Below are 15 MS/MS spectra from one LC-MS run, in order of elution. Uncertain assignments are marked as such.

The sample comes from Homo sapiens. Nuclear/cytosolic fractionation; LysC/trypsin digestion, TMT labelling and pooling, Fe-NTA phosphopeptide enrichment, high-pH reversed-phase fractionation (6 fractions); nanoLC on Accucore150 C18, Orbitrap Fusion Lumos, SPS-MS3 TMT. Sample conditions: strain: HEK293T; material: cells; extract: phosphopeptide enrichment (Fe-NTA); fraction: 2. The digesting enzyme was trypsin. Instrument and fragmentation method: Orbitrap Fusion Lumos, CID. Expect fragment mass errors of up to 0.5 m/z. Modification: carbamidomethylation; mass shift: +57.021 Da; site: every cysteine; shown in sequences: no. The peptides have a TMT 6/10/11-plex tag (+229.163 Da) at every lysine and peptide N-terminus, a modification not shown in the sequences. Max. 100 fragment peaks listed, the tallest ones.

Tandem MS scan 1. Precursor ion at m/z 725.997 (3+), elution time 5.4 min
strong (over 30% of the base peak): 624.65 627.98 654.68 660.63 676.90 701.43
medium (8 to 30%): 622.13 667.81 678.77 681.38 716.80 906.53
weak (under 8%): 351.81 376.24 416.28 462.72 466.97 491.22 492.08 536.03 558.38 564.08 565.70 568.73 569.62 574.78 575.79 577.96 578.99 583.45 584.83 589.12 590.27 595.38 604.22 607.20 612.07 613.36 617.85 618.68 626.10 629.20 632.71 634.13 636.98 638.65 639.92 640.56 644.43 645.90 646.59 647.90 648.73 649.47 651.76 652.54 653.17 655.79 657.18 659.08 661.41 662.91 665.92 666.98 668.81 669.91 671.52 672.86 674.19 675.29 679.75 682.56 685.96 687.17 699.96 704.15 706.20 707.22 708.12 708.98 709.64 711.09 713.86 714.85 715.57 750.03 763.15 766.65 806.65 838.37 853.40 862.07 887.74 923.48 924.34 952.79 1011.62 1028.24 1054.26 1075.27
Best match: GSSSSS[Phospho]PEHSASSDSTK
Estimated probability: 35%
Close rivals: GSSSS[Phospho]SPEHSASSDSTK (15%); GS[Phospho]SSSSPEHSASSDSTK (15%); GSS[Phospho]SSSPEHSASSDSTK (10%); none of these (25%)
Explained peaks, taking the likeliest candidate:
y1: 376.24
y6: 853.40
y7: 924.34
y8: 1011.62
y7-H2O: 906.53
y11-H2O++: 678.77
b11-H3PO4++: 613.36

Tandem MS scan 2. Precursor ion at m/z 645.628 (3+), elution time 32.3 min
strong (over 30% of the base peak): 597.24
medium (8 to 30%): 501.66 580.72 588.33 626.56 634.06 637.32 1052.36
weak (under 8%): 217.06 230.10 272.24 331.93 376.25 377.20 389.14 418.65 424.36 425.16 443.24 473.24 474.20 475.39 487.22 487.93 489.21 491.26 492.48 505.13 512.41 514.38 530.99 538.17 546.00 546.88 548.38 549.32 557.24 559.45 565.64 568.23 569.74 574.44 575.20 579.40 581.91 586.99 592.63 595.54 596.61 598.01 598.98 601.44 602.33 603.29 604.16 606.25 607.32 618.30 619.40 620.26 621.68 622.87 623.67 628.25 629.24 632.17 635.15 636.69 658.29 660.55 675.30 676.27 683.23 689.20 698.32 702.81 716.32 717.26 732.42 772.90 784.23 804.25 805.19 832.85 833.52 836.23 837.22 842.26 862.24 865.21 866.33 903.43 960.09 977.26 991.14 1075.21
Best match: S[Phospho]TTPGT[Phospho]PSTIETTPR
Estimated probability: 30%
Close rivals: STT[Phospho]PGT[Phospho]PSTIETTPR (25%); ST[Phospho]TPGT[Phospho]PSTIETTPR (10%); STT[Phospho]PGTPS[Phospho]TIETTPR (5%); none of these (30%)
Explained peaks, taking the likeliest candidate:
y4: 474.20
y5: 603.29
y9++: 501.66
y4 M+1: 475.39
y5 M+1: 604.16

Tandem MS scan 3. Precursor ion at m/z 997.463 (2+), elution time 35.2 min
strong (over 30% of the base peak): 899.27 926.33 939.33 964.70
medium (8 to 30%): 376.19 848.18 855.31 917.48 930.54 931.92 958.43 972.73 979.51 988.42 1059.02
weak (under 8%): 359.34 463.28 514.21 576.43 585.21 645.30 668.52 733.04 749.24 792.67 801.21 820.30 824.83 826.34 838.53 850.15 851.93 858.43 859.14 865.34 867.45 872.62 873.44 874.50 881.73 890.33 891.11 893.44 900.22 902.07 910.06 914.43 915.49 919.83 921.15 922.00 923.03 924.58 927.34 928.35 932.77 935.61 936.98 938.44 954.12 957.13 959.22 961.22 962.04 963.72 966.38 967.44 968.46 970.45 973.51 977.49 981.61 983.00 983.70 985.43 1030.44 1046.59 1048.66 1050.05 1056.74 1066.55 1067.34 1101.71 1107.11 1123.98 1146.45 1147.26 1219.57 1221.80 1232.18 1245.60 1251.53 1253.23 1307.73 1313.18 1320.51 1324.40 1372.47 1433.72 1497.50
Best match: EENMDTSNTS[Phospho]ISK
Estimated probability: 85%
Close rivals: none of these (15%)
Order not shown by the fragments: E1-D5, T6-S7, N8-T9
Explained peaks:
y1: 376.19
y2: 463.28
y3: 576.43
y6: 958.43
y8: 1146.45
b5: 848.18
b9: 1251.53
y4-H3PO4: 645.30
y5-H2O: 826.34
y8-H3PO4: 1048.66
b3-NH3: 585.21
b10-H3PO4: 1320.51
b11-H3PO4: 1433.72
a5: 820.30
precursor-H2O++: 988.42
y8 M+1: 1147.26

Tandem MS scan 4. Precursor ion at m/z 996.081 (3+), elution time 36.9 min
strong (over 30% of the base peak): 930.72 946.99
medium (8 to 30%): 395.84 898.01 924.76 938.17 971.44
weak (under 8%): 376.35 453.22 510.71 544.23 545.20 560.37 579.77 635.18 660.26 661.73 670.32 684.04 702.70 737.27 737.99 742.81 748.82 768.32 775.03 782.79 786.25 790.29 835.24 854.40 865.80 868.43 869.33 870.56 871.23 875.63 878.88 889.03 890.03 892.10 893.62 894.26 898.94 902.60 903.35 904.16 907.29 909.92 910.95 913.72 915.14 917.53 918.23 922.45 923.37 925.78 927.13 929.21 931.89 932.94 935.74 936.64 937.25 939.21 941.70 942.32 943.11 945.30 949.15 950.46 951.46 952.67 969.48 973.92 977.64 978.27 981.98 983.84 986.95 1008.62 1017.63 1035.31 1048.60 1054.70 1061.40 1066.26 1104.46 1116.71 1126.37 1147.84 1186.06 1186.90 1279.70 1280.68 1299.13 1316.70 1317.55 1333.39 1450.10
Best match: EGEDDYYTDGEES[Phospho]S[Phospho]DDGKK
Estimated probability: 90%
Order not shown by the fragments: E1-D4, D5-Y6, Y7-D9, G10-D15, G17-K18
Explained peaks:
y1: 376.35
y3++: 395.84
y4++: 453.22
y10++: 835.24
b4: 660.26
b6: 938.17
b9: 1317.55
y10-H3PO4++: 786.25
b6 M+1: 939.21

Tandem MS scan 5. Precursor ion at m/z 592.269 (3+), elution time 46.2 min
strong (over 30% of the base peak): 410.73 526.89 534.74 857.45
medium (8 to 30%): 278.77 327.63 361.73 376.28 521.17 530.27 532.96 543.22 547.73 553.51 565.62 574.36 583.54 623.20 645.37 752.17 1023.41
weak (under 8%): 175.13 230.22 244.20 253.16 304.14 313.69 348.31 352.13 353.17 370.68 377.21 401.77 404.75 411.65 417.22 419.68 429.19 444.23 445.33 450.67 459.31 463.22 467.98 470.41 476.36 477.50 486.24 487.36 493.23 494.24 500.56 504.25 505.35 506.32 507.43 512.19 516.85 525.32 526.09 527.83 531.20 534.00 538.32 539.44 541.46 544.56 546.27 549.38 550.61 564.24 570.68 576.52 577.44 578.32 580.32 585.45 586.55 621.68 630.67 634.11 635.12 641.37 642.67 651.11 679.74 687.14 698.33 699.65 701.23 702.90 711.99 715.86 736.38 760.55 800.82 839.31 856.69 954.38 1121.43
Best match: TRS[Phospho]PS[Phospho]PDDILER
Estimated probability: 99%
Order not shown by the fragments: T1-S3
Explained peaks:
y3: 417.22
y4: 530.27
y5: 645.37
y6: 760.55
y7: 857.45
y7++: 429.19
y9: 1121.43
b4++: 376.28
b7++: 565.62
b8++: 623.20
b10++: 736.38
b11++: 800.82
y9-H3PO4: 1023.41
b3-H3PO4++: 278.77
b5-H3PO4++: 410.73
b7-H3PO4++: 516.85
b8-H3PO4++: 574.36
b11-H3PO4++: 752.17
b3++ or b4-H3PO4++: 327.63
y4 M+1: 531.20

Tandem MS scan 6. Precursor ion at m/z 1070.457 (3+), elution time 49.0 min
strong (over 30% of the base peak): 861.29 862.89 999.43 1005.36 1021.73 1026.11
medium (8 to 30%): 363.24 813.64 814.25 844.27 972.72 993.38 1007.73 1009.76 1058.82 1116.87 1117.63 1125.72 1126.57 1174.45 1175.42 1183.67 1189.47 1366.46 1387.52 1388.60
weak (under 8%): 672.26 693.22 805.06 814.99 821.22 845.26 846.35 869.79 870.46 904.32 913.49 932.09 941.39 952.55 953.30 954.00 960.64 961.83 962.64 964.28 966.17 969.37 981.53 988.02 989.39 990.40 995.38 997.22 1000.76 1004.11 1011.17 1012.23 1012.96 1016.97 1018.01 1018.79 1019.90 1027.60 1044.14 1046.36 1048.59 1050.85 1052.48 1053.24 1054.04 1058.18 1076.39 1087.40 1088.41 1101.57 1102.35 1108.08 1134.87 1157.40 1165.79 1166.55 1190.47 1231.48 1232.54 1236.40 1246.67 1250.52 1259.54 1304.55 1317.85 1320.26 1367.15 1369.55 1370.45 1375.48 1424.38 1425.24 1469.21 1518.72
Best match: ALEEGDGSVSGSS[Phospho]PRS[Phospho]DISQPASQDGMR
Estimated probability: 95%
Order not shown by the fragments: A1-E4, G5-D6, G7-V9, S10-G11, S12-S13, P14-S16, P21-A22, S23-Q24, G26-R28
Explained peaks:
y3: 363.24
y6: 693.22
y8: 861.29
y9: 989.39
y10: 1076.39
y11: 1189.47
y12: 1304.55
y15++: 862.89
y22++: 1183.67
b4: 672.26
b9: 1087.40
b11: 1231.48
b20++: 1175.42
b24++: 1366.46
y18-H3PO4++: 969.37
y19-H3PO4++: 1012.96
b13-H3PO4: 1387.52
b16-H3PO4++: 904.32
b17-H3PO4++: 961.83
b20-H3PO4++: 1125.72
b27-H3PO4++: 1469.21
b6 or y8-NH3: 844.27
y18-NH3++ or y18-H2O++: 1009.76
b18-NH3++ or b18-H2O++: 1058.82
b10 or b21-H3PO4++: 1174.45
y9 M+1: 990.40
y11 M+1: 1190.47
b11 M+1: 1232.54
b13-H3PO4 M+1: 1388.60

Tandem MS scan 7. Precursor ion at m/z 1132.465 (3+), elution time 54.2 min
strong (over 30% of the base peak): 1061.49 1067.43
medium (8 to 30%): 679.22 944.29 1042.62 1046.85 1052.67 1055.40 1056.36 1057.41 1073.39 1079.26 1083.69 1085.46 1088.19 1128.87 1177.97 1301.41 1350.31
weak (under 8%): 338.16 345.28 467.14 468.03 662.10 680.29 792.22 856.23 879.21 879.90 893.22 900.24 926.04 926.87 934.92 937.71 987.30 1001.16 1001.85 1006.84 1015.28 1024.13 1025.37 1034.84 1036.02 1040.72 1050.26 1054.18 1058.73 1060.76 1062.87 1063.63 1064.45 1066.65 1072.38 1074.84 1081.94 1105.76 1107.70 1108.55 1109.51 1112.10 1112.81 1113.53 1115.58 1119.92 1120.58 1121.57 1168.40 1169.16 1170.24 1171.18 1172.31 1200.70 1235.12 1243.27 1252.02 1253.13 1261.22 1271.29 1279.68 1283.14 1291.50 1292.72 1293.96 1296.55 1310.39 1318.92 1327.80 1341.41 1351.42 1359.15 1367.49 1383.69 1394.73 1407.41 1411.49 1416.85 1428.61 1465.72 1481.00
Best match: DTS[Phospho]ENADGQS[Phospho]DENKDDYTIPDEYR
Estimated probability: 60%
Close rivals: DT[Phospho]SENADGQS[Phospho]DENKDDYTIPDEYR (35%)
Explained peaks, taking the likeliest candidate:
y2: 338.16
y3: 467.14
y5: 679.22
y7: 893.22
y15++: 1085.46
y17++: 1177.97
y18++: 1235.12
b5: 856.23
b14++: 1055.40
b15++: 1112.81
b17++: 1252.02
y17-H3PO4++: 1128.87
b10-H3PO4: 1296.55
b11-H3PO4: 1411.49
b16-H3PO4++: 1121.57
b7-H3PO4 or y13++: 944.29
b14-NH3++ or b14-H2O++: 1046.85
b19-H2O++ or b19-NH3++: 1350.31
y3 M+1: 468.03
y5 M+1: 680.29

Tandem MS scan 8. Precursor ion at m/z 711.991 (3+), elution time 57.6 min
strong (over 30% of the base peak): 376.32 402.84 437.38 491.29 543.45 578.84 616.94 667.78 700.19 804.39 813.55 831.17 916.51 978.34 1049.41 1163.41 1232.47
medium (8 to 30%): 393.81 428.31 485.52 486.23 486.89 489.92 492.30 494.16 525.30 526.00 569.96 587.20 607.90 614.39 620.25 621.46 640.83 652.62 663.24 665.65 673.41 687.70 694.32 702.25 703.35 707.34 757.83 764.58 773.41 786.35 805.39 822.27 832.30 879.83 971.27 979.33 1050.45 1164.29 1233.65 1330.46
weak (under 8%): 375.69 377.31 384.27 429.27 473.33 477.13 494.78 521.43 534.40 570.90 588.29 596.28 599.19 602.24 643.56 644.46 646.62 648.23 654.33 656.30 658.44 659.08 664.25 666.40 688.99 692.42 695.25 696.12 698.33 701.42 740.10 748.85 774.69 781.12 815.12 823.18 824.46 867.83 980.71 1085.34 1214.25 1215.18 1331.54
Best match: DEIDEFANS[Phospho]PSEDK
Estimated probability: 99%
Order not shown by the fragments: D1-I3
Explained peaks:
y1: 376.32
y2: 491.29
y3: 620.25
y4: 707.34
y5: 804.39
y5++: 402.84
y6: 971.27
y6++: 486.23
y7: 1085.34
y7++: 543.45
y8++: 578.84
y9++: 652.62
b3: 587.20
b4: 702.25
b6: 978.34
b7: 1049.41
b7++: 525.30
b8: 1163.41
b9: 1330.46
b9++: 665.65
b11++: 757.83
b13++: 879.83
y3-H2O: 602.24
y5-H2O: 786.35
y6-H3PO4++: 437.38
y7-H3PO4++: 494.16
y10-H3PO4++: 667.78
b9-H3PO4: 1232.47
b9-H3PO4++: 616.94
b12-H3PO4++: 773.41
y1 M+1: 377.31
y2 M+1: 492.30
b3 M+1: 588.29
y5 M+1: 805.39
b6 M+1: 979.33
b7 M+1: 1050.45
b8 M+1: 1164.29
b9-H3PO4 M+1: 1233.65
b9 M+1: 1331.54

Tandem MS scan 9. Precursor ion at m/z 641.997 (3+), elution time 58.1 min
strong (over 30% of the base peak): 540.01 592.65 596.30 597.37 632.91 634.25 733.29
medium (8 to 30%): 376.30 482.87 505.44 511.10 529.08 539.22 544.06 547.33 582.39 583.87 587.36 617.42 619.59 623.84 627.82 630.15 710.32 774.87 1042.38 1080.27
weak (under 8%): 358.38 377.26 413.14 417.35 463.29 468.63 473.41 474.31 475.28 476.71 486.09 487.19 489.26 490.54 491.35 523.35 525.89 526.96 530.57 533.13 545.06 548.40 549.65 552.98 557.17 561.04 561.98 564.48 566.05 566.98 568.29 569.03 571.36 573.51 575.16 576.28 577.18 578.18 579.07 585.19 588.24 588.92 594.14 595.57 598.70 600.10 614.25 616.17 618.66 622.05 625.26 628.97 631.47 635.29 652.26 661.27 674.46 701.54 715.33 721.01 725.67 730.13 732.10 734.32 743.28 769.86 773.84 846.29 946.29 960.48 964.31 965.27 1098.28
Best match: SSHET[Phospho]LNIVEEK
Estimated probability: 45%
Close rivals: SS[Phospho]HETLNIVEEK (40%); S[Phospho]SHETLNIVEEK (15%)
Explained peaks, taking the likeliest candidate:
y1: 376.30
y2: 505.44
y3: 634.25
y4: 733.29
y6: 960.48
y8++: 627.82
b6: 964.31
b6++: 482.87
b7++: 540.01
b8++: 596.30
b10++: 710.32
b11++: 774.87
y3-NH3: 617.42
b8-H3PO4++: 547.33
b8-H2O++: 587.36
b10-H3PO4++: 661.27
y3 M+1: 635.29
y4 M+1: 734.32

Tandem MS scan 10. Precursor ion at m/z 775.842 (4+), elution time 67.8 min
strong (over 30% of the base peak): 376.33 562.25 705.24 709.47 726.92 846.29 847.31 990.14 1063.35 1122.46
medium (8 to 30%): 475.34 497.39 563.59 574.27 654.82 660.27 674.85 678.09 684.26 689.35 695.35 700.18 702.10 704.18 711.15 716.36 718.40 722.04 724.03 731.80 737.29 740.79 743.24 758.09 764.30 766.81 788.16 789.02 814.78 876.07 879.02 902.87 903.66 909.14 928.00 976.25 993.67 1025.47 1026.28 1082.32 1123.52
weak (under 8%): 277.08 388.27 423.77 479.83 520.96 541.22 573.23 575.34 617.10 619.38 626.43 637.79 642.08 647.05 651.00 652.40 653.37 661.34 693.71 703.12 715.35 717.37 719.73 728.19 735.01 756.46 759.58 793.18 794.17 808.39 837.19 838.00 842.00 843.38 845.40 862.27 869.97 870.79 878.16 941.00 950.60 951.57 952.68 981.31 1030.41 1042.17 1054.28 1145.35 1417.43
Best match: ETDEAAFEPDYNES[Phospho]DSESNVSVK
Estimated probability: 45%
Close rivals: ETDEAAFEPDYNESDS[Phospho]ESNVSVK (40%); ETDEAAFEPDYNESDSES[Phospho]NVSVK (5%); ETDEAAFEPDY[Phospho]NESDSESNVSVK (5%)
Explained peaks, taking the likeliest candidate:
y1: 376.33
y2: 475.34
y3: 562.25
y15++: 990.14
b4: 704.18
b6: 846.29
b8: 1122.46
y6-NH3: 845.40
y15-H3PO4++: 941.00
b8 M+1: 1123.52

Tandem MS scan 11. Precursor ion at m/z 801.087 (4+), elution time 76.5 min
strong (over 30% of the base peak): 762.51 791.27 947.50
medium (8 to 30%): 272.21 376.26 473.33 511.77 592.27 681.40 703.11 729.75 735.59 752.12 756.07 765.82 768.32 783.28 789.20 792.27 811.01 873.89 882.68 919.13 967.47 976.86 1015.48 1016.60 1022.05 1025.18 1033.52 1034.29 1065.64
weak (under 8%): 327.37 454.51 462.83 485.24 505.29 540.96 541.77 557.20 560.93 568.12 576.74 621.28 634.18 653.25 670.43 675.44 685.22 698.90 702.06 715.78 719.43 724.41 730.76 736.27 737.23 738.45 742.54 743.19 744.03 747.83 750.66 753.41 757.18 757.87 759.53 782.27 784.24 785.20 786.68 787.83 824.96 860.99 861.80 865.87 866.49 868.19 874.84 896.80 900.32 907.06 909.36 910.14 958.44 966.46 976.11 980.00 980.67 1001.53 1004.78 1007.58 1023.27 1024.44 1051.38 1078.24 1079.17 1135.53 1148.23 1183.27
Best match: SVS[Phospho]PVQDLDDDTPPSPAHS[Phospho]DMPYDAR
Estimated probability: 75%
Close rivals: S[Phospho]VSPVQDLDDDTPPSPAHS[Phospho]DMPYDAR (10%); SVS[Phospho]PVQDLDDDTPPSPAHSDMPY[Phospho]DAR (5%)
Explained peaks, taking the likeliest candidate:
y6: 752.12
y8: 1034.29
y13++: 762.51
y14++: 811.01
y16++: 919.13
y17++: 976.86
y20+++: 765.82
y23+++: 873.89
b7++: 511.77
b8: 1135.53
b5-H3PO4: 681.40
b15-H3PO4++: 882.68
b13-H3PO4++ or b12++: 791.27

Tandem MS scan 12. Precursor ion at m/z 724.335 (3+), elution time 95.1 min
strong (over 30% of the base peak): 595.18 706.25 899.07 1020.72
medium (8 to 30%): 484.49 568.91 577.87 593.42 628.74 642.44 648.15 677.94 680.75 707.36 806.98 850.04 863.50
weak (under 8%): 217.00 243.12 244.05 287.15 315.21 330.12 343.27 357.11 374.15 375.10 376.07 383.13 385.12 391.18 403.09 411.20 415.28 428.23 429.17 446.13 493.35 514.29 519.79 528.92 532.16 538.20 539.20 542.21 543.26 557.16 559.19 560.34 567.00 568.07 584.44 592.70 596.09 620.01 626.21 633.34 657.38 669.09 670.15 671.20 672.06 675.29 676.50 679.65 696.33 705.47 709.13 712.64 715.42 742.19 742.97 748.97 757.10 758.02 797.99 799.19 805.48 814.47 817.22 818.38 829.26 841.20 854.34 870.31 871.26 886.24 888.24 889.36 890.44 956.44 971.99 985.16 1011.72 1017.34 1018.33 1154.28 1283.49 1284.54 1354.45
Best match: ITVNGDS[Phospho]SAEAEELANEI
Estimated probability: 80%
Close rivals: ITVNGDSS[Phospho]AEAEELANEI (5%)
Explained peaks, taking the likeliest candidate:
y3: 375.10
y4: 446.13
y5: 559.19
y7: 817.22
y8: 888.24
y9: 1017.34
b3: 543.26
b4: 657.38
b9: 1154.28
b9++: 577.87
b10: 1283.49
b10++: 642.44
b11: 1354.45
b11++: 677.94
b13++: 806.98
b14++: 863.50
b15++: 899.07
b17++: 1020.72
y3-H2O: 357.11
b9-H2O++: 568.91
b10-H3PO4++: 593.42
b11-H3PO4++: 628.74
b14-H3PO4++: 814.47
b15-H3PO4++: 850.04
y7 M+1: 818.38
y9 M+1: 1018.33
b10 M+1: 1284.54

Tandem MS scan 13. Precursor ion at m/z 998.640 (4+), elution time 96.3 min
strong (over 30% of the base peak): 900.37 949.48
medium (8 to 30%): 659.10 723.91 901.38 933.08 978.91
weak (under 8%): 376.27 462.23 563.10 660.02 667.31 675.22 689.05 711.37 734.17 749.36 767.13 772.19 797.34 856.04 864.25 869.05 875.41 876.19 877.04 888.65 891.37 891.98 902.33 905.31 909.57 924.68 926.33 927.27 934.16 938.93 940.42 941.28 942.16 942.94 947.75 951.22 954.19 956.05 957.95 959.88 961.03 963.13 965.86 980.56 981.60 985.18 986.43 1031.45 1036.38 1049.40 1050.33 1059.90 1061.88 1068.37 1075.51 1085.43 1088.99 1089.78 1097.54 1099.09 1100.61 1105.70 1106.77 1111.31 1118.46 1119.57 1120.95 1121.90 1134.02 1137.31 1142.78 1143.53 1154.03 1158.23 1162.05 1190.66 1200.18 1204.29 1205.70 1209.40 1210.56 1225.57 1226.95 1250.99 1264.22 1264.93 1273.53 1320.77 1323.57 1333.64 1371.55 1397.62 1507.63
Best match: ENGEPDAFDELFDADGDGES[Phospho]YTEEADDGETGETR
Estimated probability: 55%
Close rivals: ENGEPDAFDELFDADGDGESY[Phospho]TEEADDGETGETR (25%); ENGEPDAFDELFDADGDGESYT[Phospho]EEADDGETGETR (20%)
Explained peaks, taking the likeliest candidate:
y5: 563.10
y8: 864.25
y9: 978.91
y10: 1050.33
y20++: 1106.77
b4: 659.10
b7: 942.16
b9: 1204.29
b11++: 723.91
b4 M+1: 660.02

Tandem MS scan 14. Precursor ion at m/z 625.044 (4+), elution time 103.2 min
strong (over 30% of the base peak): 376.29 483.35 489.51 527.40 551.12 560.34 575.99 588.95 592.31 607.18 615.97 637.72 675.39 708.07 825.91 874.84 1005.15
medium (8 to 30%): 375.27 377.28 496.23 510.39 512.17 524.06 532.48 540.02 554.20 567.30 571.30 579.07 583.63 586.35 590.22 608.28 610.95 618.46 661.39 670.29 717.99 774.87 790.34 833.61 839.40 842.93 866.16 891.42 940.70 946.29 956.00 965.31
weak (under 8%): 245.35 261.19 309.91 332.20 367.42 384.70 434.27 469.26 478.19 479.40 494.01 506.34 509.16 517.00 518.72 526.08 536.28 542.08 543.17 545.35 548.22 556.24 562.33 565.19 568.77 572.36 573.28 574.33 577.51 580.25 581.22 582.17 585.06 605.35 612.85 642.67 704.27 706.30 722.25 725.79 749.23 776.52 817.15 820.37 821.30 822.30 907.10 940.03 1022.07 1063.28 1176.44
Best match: SEALS[Phospho]S[Phospho]VLDQEEAMEIK
Estimated probability: 70%
Close rivals: S[Phospho]EALS[Phospho]SVLDQEEAMEIK (20%); S[Phospho]EALSS[Phospho]VLDQEEAMEIK (10%)
Explained peaks, taking the likeliest candidate:
y1: 376.29
y2: 489.51
y3: 618.46
y4++: 375.27
y10++: 717.99
b7++: 532.48
b8: 1176.44
b8++: 588.95
b11++: 774.87
b12++: 839.40
b13++: 874.84
b14++: 940.70
b15++: 1005.15
b6-H2O: 946.29
b12-H3PO4++: 790.34
b13-H3PO4++: 825.91
b14-H3PO4++: 891.42
b15-H3PO4++: 956.00
b8-H3PO4++ or y7++: 540.02
y9++ or b10-H3PO4++: 661.39
y1 M+1: 377.28

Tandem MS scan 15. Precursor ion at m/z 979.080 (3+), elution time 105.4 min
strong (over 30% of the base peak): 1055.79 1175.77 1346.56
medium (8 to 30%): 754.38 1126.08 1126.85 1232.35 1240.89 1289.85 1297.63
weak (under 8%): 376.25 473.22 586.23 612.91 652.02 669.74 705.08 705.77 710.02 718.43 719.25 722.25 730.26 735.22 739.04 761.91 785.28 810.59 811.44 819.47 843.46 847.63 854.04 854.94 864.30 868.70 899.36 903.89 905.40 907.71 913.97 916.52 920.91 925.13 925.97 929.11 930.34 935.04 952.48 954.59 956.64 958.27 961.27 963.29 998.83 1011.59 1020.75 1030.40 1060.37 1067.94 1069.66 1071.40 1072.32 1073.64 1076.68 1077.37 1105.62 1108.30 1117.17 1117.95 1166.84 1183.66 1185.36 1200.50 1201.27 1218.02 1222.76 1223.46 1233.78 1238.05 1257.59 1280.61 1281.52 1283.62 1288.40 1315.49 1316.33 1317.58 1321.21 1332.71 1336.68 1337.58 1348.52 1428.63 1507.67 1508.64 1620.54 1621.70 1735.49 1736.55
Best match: QM[Oxidation]FSDAGS[Phospho]GDDALDGDDDLVIDIPE
Estimated probability: 90%
Order not shown by the fragments: Q1-A12, G15-L19, P24-E25
Explained peaks:
y5: 586.23
y11: 1200.50
y12: 1315.49
b12: 1507.67
b12++: 754.38
b13: 1620.54
b19++: 1126.08
b20++: 1175.77
b21++: 1232.35
b22++: 1289.85
b23++: 1346.56
b13-H3PO4++: 761.91
b14-H3PO4++: 819.47
b16-H3PO4++: 905.40
b19-H2O++: 1117.17
b20-H3PO4++: 1126.85
b22-H3PO4++: 1240.89
b12 M+1: 1508.64
b13 M+1: 1621.70